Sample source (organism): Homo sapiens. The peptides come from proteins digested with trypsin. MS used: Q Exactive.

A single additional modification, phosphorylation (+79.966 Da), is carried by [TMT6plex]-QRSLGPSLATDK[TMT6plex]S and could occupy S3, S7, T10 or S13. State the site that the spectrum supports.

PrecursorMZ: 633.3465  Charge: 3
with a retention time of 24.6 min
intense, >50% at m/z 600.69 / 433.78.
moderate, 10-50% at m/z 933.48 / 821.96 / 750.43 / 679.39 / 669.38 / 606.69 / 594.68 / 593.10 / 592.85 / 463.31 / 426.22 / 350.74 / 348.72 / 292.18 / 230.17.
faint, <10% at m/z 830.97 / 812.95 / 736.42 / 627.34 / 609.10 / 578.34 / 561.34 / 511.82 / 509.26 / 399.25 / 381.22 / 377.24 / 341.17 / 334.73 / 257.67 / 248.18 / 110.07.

Answer: S3 ([TMT6plex]-QRS[Phospho]LGPSLATDK[TMT6plex]S). S3, not S7, is consistent with b3++ at 341.17 and b5++ at 426.22. Fits S3, not T10: b5++ at 426.22, y4+ at 679.39 and y5+ at 750.43. A fit to y2+ at 463.31, y4+ at 679.39 and y5+ at 750.43 is obtained with S3 and not with S13.

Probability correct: 99%
Peak assignments: cleaved tag (230.17) | b2++ (257.67) | b3-H3PO4++ (292.18) | b3++ (341.17) | b4-H3PO4++ (348.72) | b5-H3PO4++ (377.24) | b5++ (426.22) | y2+ (463.31) | b7-H2O++ (509.26) | b9-H3PO4++ (561.34) | y3+ (578.34) | parent-H3PO4+++ (600.69) | parent-H2O+++ (627.34) | b11-H3PO4++ (669.38) | y4+ (679.39) | y5+ (750.43)